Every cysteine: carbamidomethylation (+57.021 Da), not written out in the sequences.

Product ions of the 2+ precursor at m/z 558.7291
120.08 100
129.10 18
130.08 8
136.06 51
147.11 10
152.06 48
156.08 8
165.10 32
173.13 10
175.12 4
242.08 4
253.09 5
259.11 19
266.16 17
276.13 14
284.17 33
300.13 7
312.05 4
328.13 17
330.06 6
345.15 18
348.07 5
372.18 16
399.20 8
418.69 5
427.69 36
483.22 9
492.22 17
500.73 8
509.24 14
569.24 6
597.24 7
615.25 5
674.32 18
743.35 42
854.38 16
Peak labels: 147.11 -> y1+; 284.17 -> y2+; 399.20 -> y3+; 674.32 -> y5+; 276.13 -> b2+; 129.10 -> y1-H2O+; 130.08 -> y1-NH3+; 266.16 -> y2-H2O+; 509.24 -> y4-H2O+; 743.35 -> y6-H3PO4+; 372.18 -> y6-H3PO4++; 259.11 -> b2-NH3+; 345.15 -> b3-H3PO4+; 492.22 -> b4-H3PO4+; 253.09 -> DH internal; 120.08 -> imm. F
Candidate: FQS[+79.9663]FQDHK (prob. 0.99)
Mods: phosphorylation on S3
Chemical formula: C47H66N13O17P
Calculated monoisotopic mass: 1115.4437 Da
Precursor mass error: -0.1 ppm
Bonds covered: 5 of 7
Protein: Protein FRG1 (FRG1, Q14331)
Position in protein: 213-220
Organism: Homo sapiens
Residues whose order the peaks leave open: F1-Q2, F4-Q5

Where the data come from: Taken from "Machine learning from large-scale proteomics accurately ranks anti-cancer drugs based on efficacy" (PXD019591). In terms of species, the sample is from Homo sapiens. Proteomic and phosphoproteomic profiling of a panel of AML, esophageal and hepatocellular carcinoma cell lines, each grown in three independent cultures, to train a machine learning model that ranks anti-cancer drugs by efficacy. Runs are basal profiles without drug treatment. Sample conditions: material: cancer cell line. The digestion used trypsin. Recorded on Q Exactive Plus.